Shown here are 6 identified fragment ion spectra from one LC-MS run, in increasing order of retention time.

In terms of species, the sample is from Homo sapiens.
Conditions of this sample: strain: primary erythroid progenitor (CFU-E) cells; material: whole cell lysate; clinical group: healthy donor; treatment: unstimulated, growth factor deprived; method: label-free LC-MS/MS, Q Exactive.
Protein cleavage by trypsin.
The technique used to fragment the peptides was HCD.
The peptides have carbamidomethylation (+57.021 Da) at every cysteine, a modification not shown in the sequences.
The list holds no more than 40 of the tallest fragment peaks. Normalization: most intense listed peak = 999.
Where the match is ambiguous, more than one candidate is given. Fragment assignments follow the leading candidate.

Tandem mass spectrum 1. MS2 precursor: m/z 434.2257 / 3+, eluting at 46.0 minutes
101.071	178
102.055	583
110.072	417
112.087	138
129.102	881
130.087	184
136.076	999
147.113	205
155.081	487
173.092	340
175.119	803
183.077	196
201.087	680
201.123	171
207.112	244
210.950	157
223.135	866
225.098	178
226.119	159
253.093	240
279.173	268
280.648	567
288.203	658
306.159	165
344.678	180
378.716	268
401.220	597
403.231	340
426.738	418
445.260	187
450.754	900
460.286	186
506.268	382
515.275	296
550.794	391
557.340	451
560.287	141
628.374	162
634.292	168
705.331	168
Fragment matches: 175.119 y1 | 445.260 y3 | 223.135 y3++ | 560.287 y4 | 280.648 y4++ | 344.678 y5++ | 401.220 y6++ | 450.754 y7++ | 515.275 y8++ | 550.794 y9++ | 201.087 b2 | 506.268 y8-H2O++ | 183.077 b2-H2O | 102.055 a1 | 173.092 a2 | 101.071 Q immonium | 112.087 R-NH3 immonium
ID: EAAEVLQN(+0.98)NRR
Estimated confidence: good
Mods: deamidation on N8
Molecular formula: C52H89N19O20
Theoretical neutral mass: 1299.6531 Da
Bond coverage: 8 of 10
Observed mass: 1299.655 Da

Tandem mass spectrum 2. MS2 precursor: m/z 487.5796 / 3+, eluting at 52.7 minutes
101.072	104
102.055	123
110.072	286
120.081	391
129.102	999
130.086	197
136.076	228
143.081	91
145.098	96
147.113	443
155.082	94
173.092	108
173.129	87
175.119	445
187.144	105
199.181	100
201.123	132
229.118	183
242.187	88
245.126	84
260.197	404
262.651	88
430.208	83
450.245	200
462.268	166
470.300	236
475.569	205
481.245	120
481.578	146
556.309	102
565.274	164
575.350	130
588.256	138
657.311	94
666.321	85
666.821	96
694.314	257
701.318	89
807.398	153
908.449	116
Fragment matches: 175.119 y1 | 450.245 y3 | 565.274 y4 | 694.314 y5 | 807.398 y6 | 908.449 y7 | 666.321 y11++ | 657.311 y11-H2O++ | 481.245 precursor-H2O+++ | 481.578 precursor-NH3+++ | 101.072 Q immonium | 102.055 E immonium | 110.072 H immonium | 120.081 F immonium | 666.821 y11++ iso1
ID: KGQTHTLEDFQR isolated at M+1
Estimated confidence: good
Mods: none
Molecular formula: C62H98N20O21
Theoretical neutral mass: 1458.7215 Da
Bond coverage: 7 of 11
Observed mass: 1459.717 Da (M+1 peak)

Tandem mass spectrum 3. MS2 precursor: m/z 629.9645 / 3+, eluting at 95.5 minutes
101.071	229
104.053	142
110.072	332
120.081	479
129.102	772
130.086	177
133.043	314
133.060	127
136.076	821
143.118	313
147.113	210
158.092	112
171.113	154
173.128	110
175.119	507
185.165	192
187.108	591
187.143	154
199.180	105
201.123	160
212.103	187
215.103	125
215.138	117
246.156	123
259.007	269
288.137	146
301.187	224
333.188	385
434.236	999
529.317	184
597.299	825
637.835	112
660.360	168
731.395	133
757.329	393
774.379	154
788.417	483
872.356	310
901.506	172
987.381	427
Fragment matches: 175.119 y1 | 246.156 y2 | 333.188 y3 | 434.236 y4 | 597.299 y5 | 757.329 y6 | 872.356 y7 | 987.381 y8 | 529.317 b4 | 660.360 b5 | 731.395 b6 | 788.417 b7 | 901.506 b8 | 158.092 y1-NH3 | 143.118 int(GI-CO) | 171.113 int(GI) | 104.053 M immonium | 133.043 C(cam) immonium | 136.076 Y immonium
ID: (+43.01)-KLLMMAGIDDCYTSAR
Estimated confidence: firm
Mods: carbamylation on the N-terminus
Molecular formula: C78H130N22O26S3
Theoretical neutral mass: 1886.8689 Da
Bond coverage: 12 of 15
Observed mass: 1886.872 Da

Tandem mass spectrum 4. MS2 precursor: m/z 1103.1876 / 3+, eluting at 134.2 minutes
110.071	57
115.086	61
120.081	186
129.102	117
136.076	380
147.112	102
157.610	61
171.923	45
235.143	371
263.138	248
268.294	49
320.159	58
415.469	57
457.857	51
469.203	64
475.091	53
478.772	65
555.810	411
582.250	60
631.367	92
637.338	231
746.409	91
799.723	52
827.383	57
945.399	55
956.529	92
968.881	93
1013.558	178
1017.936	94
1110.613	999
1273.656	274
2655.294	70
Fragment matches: 147.112 y1 | 631.367 y6 | 746.409 y7 | 956.529 y9 | 478.772 y9++ | 1013.558 y10 | 1110.613 y11 | 555.810 y11++ | 1273.656 y12 | 637.338 y12++ | 263.138 b2 | 320.159 b3 | 582.250 b5 | 129.102 y1-H2O | 235.143 a2 | 120.081 F immonium | 136.076 Y immonium
ID: YVGFDSWDKYQMGDQNVYPGPIDNSGLLK isolated at M+1
Estimated confidence: good
Mods: none
Molecular formula: C150H216N36O47S
Theoretical neutral mass: 3305.5339 Da
Bond coverage: 10 of 28
Observed mass: 3306.541 Da (M+1 peak)

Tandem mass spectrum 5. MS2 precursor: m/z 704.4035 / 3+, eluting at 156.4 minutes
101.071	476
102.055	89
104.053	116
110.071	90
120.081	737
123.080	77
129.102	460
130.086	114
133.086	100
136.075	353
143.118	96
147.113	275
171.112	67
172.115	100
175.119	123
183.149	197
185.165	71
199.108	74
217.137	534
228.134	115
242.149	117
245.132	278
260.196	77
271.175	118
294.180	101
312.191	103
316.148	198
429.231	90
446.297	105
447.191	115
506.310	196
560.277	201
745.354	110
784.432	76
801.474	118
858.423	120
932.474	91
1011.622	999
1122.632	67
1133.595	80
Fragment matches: 147.113 y1 | 260.196 y2 | 446.297 y4 | 801.474 y7 | 1011.622 y9 | 506.310 y9++ | 245.132 b2 | 447.191 b4 | 560.277 b5 | 129.102 y1-H2O | 130.086 y1-NH3 | 217.137 a2 | 143.118 int(GI-CO) | 171.112 int(GI) | 228.134 int(NL) | 242.149 int(IQ) | 316.148 int(ISD) | 429.231 int(ISDL) | 101.071 Q immonium | 104.053 M immonium
ID: MISDLIAGGIQPLQNLSVLK isolated at M+1
Estimated confidence: good
Mods: none
Molecular formula: C94H164N24O28S
Theoretical neutral mass: 2109.1868 Da
Bond coverage: 8 of 19
Observed mass: 2110.189 Da (M+1 peak)

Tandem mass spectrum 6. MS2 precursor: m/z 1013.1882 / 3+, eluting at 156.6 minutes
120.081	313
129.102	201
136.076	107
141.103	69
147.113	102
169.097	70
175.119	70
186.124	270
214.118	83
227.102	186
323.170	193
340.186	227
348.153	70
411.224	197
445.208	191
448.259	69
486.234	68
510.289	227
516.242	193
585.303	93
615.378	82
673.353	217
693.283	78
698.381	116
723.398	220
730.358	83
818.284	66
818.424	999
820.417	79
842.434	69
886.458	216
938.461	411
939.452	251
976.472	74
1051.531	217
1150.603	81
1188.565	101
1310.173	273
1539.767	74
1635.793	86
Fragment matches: 147.113 y1 | 448.259 y4 | 938.461 y8 | 1051.531 y9 | 1150.603 y10 | 818.424 y14++ | 214.118 b2 | 723.398 b7 | 886.458 b8 | 129.102 y1-H2O | 186.124 a2 | 141.103 int(PA-CO) | 169.097 int(PA) | 227.102 int(PE) | 323.170 int(PPQ) | 340.186 int(PEI) | 348.153 int(AFE) | 411.224 int(PEIA) | 445.208 int(PAFE) | 486.234 int(PPQY) | 510.289 int(PEIAV) | 516.242 int(PAFEA) | 585.303 int(PPQYV) | 673.353 int(PEIAVY) | 698.381 int(PPQYVL) | 120.081 F immonium | 136.076 Y immonium
ID: NVPEIAVYPAFEAPPQYVLPTYEMAVK isolated at M+1
Estimated confidence: good
Mods: none
Molecular formula: C144H214N30O40S
Theoretical neutral mass: 3035.5354 Da
Bond coverage: 9 of 26
Observed mass: 3036.543 Da (M+1 peak)